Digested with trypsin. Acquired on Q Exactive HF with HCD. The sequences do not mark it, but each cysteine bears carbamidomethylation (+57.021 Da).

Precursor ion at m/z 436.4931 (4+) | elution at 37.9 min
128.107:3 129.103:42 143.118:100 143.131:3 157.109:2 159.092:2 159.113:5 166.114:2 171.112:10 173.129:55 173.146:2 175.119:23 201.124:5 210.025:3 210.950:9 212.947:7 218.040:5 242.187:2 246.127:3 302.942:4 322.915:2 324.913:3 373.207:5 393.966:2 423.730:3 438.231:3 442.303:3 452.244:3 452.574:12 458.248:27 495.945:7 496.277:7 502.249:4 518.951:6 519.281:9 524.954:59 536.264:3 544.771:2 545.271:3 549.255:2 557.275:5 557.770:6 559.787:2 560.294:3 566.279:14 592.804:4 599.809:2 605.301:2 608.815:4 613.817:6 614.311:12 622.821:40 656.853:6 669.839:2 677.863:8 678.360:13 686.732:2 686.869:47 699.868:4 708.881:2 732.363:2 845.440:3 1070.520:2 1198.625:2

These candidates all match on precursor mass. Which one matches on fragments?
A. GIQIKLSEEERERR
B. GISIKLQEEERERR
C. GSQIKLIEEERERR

Answer: B

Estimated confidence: confident, 99%
Interpreted peaks:
143.118,a2
157.109,y1-H2O
166.114,y2++
171.112,b2
173.129,IS-CO internal
175.119,y1
201.124,IS internal
242.187,IK internal
373.207,y5++
393.966,y12++++
442.303,ISIK internal
458.248,y10+++
495.945,y11+++
496.277,y11+++ isotope
502.249,y7++
524.954,y12+++
557.275,y8-H2O++
557.770,y8-NH3++
566.279,y8++
613.817,y9-H2O++
614.311,y9-NH3++
622.821,y9++
677.863,y10-H2O++
678.360,y10-NH3++
686.869,y10++